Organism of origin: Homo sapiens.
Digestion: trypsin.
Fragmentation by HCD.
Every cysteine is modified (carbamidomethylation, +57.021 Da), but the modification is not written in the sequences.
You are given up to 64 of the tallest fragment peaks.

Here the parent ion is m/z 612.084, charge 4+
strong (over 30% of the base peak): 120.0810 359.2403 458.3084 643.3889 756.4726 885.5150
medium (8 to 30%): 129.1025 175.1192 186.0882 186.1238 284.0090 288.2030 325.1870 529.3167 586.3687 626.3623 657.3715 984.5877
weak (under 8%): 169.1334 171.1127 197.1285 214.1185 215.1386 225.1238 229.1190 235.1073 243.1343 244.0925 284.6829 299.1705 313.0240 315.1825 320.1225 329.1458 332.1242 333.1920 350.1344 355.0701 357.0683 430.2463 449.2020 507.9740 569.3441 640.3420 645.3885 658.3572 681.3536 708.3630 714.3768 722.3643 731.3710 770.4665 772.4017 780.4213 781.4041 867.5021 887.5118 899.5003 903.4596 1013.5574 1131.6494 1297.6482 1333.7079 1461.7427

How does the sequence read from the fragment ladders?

The precursor is at m/z 612.084, its charge is 4+, and its neutral mass is 2444.307 Da.

Reading from the C-terminal end, the y series starts at water plus a proton (19.018):
y1 175.1192: +156.1014 = R
y2 288.2030: +113.0838 = L/I
y3 359.2403: +71.0373 = A
y4 458.3084: +99.0681 = V
y5 586.3687: +128.0603 = Q
y6 643.3889: +57.0202 = G
y7 756.4726: +113.0837 = L/I
y8 885.5150: +129.0424 = E
y9 984.5877: +99.0727 = V
y10 1131.6494: +147.0617 = F
y12 1333.7079: +202.0585 = a gap consistent with A + M, or D + S
Beyond the last y ion, up to the whole peptide (MH+): 1111.61 = an unassigned stretch

Stepping through the b ions from the N-terminus, beginning from a proton (1.007):
b2 186.1238: +185.1165 = a gap consistent with G + K
b3 333.1920: +147.0682 = F
b4 430.2463: +97.0543 = P
b5 529.3167: +99.0704 = V
b6 657.3715: +128.0548 = Q
b8 899.5003: +242.1288 = a gap consistent with E + L/I, or K + N
b? 1461.7427: +562.2424 = an unassigned stretch

Given the precursor mass, the b ion at 899.5003 and the y ion at 1333.7079 break bonds that are 213.11 apart: a gap consistent with G + R, or N + V

These singly charged ions give only part of the sequence: [gap 185.1165]FPVQ[gap 242.1288][gap 213.11][gap 202.0585]FVELGQVALR. L stands for leucine or isoleucine, which have the same mass.

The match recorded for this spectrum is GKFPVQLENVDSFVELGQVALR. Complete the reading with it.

GK accounts for the 185.1165 gap (calc. 185.116).
LE accounts for the 242.1288 gap (calc. 242.127).
NV accounts for the 213.11 gap (calc. 213.111).
DS accounts for the 202.0585 gap (calc. 202.059).
Peptide mass: 2444.306 Da (calculated).

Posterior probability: 99%
Ion assignments: 175.1192 -> y1, 288.2030 -> y2, 359.2403 -> y3, 458.3084 -> y4, 586.3687 -> y5, 643.3889 -> y6, 756.4726 -> y7, 885.5150 -> y8, 984.5877 -> y9, 1131.6494 -> y10, 1333.7079 -> y12, 186.1238 -> b2, 333.1920 -> b3, 430.2463 -> b4, 529.3167 -> b5, 657.3715 -> b6, 899.5003 -> b8, 1461.7427 -> b13, 731.3710 -> b13++, 569.3441 -> y5-NH3, 626.3623 -> y6-NH3, 867.5021 -> y8-H2O, 658.3572 -> y12-H2O++, 315.1825 -> b3-H2O, 640.3420 -> b6-NH3, 1297.6482 -> b12-NH3, 722.3643 -> b13-H2O++, 772.4017 -> b14-NH3++, 169.1334 -> int. PV-CO, 171.1127 -> int. LG, 186.0882 -> int. GQ, 197.1285 -> int. PV, 214.1185 -> int. NV, 215.1386 -> int. LE-CO, 225.1238 -> int. LE-H2O, 229.1190 -> int. VE, 235.1073 -> int. SF, 243.1343 -> int. LE, 244.0925 -> int. EN, 299.1705 -> int. LGQ, 325.1870 -> int. PVQ, 329.1458 -> int. NVD, 332.1242 -> int. DSF-H2O, 350.1344 -> int. DSF, 449.2020 -> int. VDSF, 681.3536 -> int. PVQLEN, 120.0810 -> imm F